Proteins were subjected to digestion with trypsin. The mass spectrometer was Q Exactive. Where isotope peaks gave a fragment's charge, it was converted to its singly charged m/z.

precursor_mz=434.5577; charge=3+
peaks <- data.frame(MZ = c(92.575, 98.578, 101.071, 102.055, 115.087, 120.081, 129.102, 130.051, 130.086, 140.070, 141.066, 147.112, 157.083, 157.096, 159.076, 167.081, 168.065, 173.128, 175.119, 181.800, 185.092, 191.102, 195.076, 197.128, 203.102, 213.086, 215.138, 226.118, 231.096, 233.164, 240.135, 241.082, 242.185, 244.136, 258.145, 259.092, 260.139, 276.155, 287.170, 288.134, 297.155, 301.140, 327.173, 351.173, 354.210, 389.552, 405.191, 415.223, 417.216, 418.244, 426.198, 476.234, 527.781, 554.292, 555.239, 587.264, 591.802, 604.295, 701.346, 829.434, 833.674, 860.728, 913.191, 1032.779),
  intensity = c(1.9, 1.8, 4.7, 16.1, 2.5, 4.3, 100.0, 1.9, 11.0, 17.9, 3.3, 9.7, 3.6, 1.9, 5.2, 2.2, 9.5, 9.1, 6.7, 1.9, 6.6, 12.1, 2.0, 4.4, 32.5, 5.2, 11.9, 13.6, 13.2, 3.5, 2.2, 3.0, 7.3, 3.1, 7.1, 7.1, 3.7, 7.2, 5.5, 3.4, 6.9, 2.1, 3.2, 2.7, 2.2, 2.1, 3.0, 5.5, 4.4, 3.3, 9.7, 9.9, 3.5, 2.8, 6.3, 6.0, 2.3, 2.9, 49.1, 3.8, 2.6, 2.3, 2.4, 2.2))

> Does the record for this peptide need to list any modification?
No, nothing to report.

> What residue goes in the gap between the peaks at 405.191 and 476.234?
A difference of 71.043 is observed; it matches alanine (A), residue mass 71.037.

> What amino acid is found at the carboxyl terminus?
Lysine (K).

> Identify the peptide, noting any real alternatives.
  TEELKPQAEEK	0.99

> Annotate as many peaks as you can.
101.071 imm Q, 102.055 imm E, 129.102 y1-H2O, 130.086 y1-NH3, 147.112 y1, 203.102 y3 2+, 213.086 b2-H2O, 231.096 b2, 258.145 y2-H2O, 276.155 y2, 297.155 internal PQA, 351.173 y6 2+, 354.210 internal KPQ, 405.191 y3, 415.223 y7 2+, 426.198 internal PQAE, 476.234 y4, 555.239 internal PQAEE, 587.264 y5-NH3, 591.802 y10-H2O 2+, 604.295 y5, 701.346 y6, 829.434 y7

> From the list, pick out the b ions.
b2.

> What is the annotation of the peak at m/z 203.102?
The peak at m/z 203.102 is the ion y3 2+, which here means the last 3 residues (EEK), charge 2+.

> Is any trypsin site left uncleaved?
Zero.

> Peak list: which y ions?
y1, y2, y3, y4, y5, y6 and y7.